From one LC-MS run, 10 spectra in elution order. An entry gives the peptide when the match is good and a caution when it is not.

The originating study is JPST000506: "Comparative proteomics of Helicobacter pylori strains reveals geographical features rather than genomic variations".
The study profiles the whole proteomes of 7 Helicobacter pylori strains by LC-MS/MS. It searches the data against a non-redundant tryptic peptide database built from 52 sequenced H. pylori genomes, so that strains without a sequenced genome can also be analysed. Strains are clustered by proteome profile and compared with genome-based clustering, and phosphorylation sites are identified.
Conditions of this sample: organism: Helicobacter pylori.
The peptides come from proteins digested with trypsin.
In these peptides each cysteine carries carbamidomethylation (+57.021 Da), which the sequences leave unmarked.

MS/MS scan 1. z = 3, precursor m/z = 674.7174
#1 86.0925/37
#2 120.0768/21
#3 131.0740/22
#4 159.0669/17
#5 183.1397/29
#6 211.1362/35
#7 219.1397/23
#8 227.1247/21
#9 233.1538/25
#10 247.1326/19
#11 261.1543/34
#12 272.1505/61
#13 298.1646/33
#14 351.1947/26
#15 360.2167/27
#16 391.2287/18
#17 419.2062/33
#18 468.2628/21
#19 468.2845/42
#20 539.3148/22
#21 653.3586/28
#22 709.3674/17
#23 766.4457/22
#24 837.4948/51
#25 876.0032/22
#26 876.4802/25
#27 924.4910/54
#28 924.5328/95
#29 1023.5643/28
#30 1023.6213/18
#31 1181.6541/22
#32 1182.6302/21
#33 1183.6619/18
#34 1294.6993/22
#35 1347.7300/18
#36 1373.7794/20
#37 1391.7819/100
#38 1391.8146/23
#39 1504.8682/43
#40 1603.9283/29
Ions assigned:
  86.0925 imm. L/I
  120.0768 imm. F
  468.2845 y4
  539.3148 y11-NH3++
  653.3586 y6
  766.4457 y7
  837.4948 y8
  876.0032 y17++
  924.5328 y9
  1023.5643 y10
  1181.6541 y12
  1373.7794 y14-H2O
  1391.8146 y14
  1504.8682 y15
  1603.9283 y16
Top candidate: SALFVLPLSAVSALNAHALK (confidence 90%)
Matched intensity: 41% | Protein match: GTPase Obg (obg, A0ABD6QY47) | Residues whose order the peaks leave open: S1-L3, P7-L8, S9-A10, N15-A16, H17-K20

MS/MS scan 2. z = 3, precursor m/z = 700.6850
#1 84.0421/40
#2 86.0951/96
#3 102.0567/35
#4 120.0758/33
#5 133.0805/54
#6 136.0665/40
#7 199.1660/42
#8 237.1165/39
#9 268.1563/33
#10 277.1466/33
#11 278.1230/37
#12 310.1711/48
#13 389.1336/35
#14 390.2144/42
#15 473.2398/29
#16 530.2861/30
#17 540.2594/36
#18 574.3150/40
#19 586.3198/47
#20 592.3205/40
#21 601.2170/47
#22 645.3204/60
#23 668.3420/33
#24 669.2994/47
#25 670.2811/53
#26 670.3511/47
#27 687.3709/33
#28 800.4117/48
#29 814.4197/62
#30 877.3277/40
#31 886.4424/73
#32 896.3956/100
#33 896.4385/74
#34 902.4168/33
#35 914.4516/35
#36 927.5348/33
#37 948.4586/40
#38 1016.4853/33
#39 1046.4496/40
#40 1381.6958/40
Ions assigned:
  86.0951 imm. L/I
  540.2594 y4
  574.3150 b5-H2O
  669.2994 y5
  896.4385 y7
Top candidate: TTYLLLEEAGINLETYEK (confidence 60%)

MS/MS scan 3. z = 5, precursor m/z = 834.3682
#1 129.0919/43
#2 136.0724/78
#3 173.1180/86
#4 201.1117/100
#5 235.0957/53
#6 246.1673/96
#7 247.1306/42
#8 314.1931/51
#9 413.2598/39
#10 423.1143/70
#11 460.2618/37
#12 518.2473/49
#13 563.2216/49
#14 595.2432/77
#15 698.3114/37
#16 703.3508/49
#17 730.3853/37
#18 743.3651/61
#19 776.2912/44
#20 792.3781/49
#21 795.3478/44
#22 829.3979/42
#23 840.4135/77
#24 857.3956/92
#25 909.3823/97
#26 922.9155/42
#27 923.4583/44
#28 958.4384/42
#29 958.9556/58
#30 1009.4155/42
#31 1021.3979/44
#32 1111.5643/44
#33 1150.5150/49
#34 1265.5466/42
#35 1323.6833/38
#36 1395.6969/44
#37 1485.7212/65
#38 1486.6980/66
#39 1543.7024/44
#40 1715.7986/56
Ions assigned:
  136.0724 imm. Y
  703.3508 y6
  743.3651 b12++
  829.3979 y14++
  840.4135 y7
  857.3956 b14++
  922.9155 b15++
  958.4384 b16++
  1265.5466 y11-NH3
  1395.6969 y12
  1485.7212 b12
Top candidate: SIIVFFEHHPDYPMMAYSNACDFIQDQAHQDVDVK (confidence 60%)

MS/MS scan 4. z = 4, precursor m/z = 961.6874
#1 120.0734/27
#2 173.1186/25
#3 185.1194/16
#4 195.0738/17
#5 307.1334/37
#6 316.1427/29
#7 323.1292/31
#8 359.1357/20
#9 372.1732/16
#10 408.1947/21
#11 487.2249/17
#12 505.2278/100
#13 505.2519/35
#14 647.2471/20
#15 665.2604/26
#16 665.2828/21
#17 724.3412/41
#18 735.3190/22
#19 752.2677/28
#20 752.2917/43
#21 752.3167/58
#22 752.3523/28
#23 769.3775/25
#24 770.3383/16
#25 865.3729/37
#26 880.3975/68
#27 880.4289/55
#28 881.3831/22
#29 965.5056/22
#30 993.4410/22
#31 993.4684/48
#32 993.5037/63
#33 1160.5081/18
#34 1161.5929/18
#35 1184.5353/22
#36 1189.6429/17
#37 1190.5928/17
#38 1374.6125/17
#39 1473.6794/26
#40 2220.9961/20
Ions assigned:
  408.1947 y3
  505.2519 y4
  665.2828 y5
  735.3190 b6-NH3
  752.3167 y6
  752.3523 b6
  880.3975 b7
  965.5056 a8
  993.4684 y17-H2O++
  993.5037 b8
  1160.5081 y10-H2O
  1189.6429 b10
  1473.6794 y25-H2O++
Top candidate: (-17.03)-QLFWGHQIPVFTCENNHQFVSLDTPLSCPTCK (confidence 60%)

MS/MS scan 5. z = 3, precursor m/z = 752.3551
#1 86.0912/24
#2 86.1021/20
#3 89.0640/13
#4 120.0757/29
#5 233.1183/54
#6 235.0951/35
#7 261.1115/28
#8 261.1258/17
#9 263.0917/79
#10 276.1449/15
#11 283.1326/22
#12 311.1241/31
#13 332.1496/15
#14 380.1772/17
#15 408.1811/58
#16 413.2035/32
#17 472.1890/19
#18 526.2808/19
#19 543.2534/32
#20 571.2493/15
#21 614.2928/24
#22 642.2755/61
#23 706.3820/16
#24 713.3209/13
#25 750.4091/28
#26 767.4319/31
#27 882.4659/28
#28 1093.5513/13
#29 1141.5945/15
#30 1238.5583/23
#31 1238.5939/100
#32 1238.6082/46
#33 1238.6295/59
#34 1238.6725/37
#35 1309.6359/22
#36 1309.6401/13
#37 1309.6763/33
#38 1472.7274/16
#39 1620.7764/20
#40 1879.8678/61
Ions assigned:
  413.2035 y3
  750.4091 y6-NH3
  767.4319 y6
  882.4659 y7
  1238.6295 y10
  1309.6401 y11
  1472.7274 y12
  1879.8678 y15
Top candidate: FDIPYFYAPCVDQILHEK (confidence 90%)
Matched intensity: 22% | Protein match: Formyltetrahydrofolate deformylase (purU, Q9ZJI2) | Residues whose order the peaks leave open: F1-I3, P4-F6, P9-V11, Q13-L15, H16-K18

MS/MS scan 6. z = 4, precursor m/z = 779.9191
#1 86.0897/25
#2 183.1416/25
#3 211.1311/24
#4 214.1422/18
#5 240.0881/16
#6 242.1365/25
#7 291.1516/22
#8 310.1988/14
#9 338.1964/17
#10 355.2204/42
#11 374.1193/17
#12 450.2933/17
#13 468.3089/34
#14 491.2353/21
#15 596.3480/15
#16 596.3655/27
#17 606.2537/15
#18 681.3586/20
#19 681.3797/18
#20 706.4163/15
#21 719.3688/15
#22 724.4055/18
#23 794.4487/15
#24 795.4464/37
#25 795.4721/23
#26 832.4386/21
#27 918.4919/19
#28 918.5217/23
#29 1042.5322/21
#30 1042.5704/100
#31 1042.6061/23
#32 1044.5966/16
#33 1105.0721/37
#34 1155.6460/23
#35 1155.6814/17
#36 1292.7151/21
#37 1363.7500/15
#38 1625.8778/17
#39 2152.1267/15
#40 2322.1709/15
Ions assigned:
  468.3089 b4
  491.2353 y5
  596.3655 b5
  681.3797 internal-PIILDE
  706.4163 b6-H2O
  719.3688 y7
  795.4721 b7
  832.4386 y8
  918.5217 y17++
  1042.5704 y10
  1105.0721 y21++
  1155.6460 y11
  1292.7151 y12
  1363.7500 y13
  1625.8778 y15
  2152.1267 y20
Top candidate: QILIQQALGSNDPIVYAHLPIILDEASGK (confidence 90%)
Matched intensity: 46% | Protein match: Glutamate--tRNA ligase (gltX, A0AAE5NY66) | Residues whose order the peaks leave open: Q1-I4, Q6-A7, S10-D12, P13-I14, V15-Y16, P20-I21, L23-D24, E25-K29

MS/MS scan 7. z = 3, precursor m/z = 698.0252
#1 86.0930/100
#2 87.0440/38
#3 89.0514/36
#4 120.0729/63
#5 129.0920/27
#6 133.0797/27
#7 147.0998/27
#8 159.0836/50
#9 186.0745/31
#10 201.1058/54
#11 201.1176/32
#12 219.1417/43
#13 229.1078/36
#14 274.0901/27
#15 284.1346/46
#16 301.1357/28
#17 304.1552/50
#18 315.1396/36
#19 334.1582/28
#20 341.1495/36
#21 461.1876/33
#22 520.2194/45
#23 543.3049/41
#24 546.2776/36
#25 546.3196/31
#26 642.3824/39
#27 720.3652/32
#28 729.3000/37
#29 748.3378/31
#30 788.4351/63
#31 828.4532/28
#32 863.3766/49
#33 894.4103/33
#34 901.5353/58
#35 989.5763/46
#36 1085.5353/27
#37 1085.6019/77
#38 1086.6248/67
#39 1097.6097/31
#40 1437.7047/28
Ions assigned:
  86.0930 imm. L/I
  315.1396 b3-H2O
  543.3049 y10++
  546.3196 y5
  729.3000 b7-H2O
  788.4351 y7
  894.4103 b8
  901.5353 y8
  1085.6019 y10
Top candidate: ANFTPSEFIPSLLENSVVK (confidence 60%)

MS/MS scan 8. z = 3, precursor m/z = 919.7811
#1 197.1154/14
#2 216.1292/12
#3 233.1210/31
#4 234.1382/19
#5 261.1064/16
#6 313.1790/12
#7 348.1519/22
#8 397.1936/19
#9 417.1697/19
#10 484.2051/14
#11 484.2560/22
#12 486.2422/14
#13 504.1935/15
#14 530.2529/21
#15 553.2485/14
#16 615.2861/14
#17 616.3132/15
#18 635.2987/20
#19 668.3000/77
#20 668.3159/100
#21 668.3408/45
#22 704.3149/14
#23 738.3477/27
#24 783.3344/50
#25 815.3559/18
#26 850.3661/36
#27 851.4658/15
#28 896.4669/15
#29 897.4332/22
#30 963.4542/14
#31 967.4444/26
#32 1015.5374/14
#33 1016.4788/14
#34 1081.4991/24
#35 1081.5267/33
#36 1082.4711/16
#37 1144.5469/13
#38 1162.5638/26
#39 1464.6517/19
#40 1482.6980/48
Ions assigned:
  216.1292 y2-H2O
  234.1382 y2
  348.1519 b3
  417.1697 b4-H2O
  530.2529 b5-H2O
  553.2485 y5-H2O
  635.2987 b6
  668.3159 y6
  704.3149 b7-H2O
  783.3344 y7
  963.4542 b9
  967.4444 y9
  1016.4788 b10-H2O
  1081.5267 y10
  1144.5469 b11-H2O
  1162.5638 b11
  1464.6517 y14-H2O
  1482.6980 y14
Top candidate: M(+15.99)LSSLSSQIAQISNSLNALDPSSYSK (confidence 60%)

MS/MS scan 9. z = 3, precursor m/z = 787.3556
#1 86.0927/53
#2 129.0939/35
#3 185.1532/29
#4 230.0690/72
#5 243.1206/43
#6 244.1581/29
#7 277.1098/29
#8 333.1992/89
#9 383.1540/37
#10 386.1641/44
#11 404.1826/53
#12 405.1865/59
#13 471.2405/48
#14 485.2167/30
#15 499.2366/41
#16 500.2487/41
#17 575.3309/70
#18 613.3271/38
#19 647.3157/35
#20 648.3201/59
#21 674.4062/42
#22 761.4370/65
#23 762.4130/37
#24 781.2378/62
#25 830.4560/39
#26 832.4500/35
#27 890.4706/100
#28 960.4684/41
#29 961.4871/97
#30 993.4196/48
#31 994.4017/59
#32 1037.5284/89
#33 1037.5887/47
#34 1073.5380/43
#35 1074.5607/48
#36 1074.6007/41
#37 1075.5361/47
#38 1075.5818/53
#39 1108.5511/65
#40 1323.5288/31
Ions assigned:
  575.3309 y5
  674.4062 y6
  761.4370 y7
  890.4706 y8
  1037.5284 y9
  1323.5288 b12
Top candidate: VLADM(+15.99)AMNDM(+15.99)QAFESVLESVK (confidence 35%) / VLADMAM(+15.99)NDM(+15.99)QAFESVLESVK (confidence 30%) / VLADM(+15.99)AM(+15.99)NDMQAFESVLESVK (confidence 20%)
Localization is not certain.
Protein match: Large ribosomal subunit protein bL20 (rplT, A0A0L0Q7E5)

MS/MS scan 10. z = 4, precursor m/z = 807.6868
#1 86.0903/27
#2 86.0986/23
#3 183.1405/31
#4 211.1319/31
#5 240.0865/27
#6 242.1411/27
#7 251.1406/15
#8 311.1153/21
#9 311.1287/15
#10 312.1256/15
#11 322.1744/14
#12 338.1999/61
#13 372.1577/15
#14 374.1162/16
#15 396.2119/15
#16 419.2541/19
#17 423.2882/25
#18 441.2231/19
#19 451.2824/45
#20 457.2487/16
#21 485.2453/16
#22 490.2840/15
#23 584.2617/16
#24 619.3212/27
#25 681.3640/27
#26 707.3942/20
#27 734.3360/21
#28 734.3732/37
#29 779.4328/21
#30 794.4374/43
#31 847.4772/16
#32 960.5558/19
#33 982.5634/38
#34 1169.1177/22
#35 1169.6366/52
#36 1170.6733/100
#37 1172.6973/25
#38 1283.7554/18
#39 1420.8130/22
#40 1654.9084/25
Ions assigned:
  86.0986 imm. L/I
  419.2541 y4
  734.3732 y7
  982.5634 y18++
  1169.1177 y22++
  1170.6733 y11
  1283.7554 y12
  1420.8130 y13
  1654.9084 y15
Top candidate: (-17.03)-QILIQQALGSNDPIVYAHLPIILDEASGKK (confidence 90%)
Matched intensity: 29% | Protein match: Glutamate--tRNA ligase (gltX, A0AAE5NY66) | Residues whose order the peaks leave open: Q1-L8, G9-D12, P13-V15, Y16-A17, P20-L23, D24-A26, S27-K30